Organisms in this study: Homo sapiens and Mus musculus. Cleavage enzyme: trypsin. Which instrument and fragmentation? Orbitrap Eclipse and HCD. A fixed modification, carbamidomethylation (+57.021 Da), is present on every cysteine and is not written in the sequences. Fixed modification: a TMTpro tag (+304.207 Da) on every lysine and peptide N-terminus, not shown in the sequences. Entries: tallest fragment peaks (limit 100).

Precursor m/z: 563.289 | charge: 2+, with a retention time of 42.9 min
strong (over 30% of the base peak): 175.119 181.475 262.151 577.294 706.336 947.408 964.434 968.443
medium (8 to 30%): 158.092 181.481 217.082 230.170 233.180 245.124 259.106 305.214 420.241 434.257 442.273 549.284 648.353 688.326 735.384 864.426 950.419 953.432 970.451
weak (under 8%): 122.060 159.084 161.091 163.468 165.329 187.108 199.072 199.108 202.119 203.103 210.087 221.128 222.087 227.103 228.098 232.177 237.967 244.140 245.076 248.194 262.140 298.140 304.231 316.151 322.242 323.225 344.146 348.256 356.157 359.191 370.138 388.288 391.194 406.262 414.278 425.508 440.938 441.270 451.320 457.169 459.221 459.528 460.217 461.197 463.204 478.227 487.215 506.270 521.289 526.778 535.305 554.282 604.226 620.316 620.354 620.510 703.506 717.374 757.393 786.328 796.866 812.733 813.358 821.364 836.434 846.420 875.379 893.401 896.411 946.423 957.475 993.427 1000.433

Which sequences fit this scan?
{"DEVSESR": "very high"}

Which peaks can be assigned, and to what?
262.151  y2
706.336  y6
175.119  y1
577.294  y5
549.284  b2
158.092  y1-NH3
245.124  y2-NH3
648.353  b3
420.241  b1
735.384  b4
688.326  y6-H2O
305.214  tag ion
864.426  b5
217.082  SE internal
717.374  b4-H2O
478.227  y4
521.289  a2
298.140  EVS-H2O internal
244.140  y2-H2O
461.197  y4-NH3
554.282  precursor-H2O²⁺
620.354  a3
836.434  a5
187.108  VS internal
391.194  y3
460.217  y4-H2O
846.420  b5-H2O
199.072  SE-H2O internal
316.151  EVS internal

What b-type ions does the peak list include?
b1, b2, b3, b4 and b5.

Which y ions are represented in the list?
y1, y2, y3, y4, y5 and y6.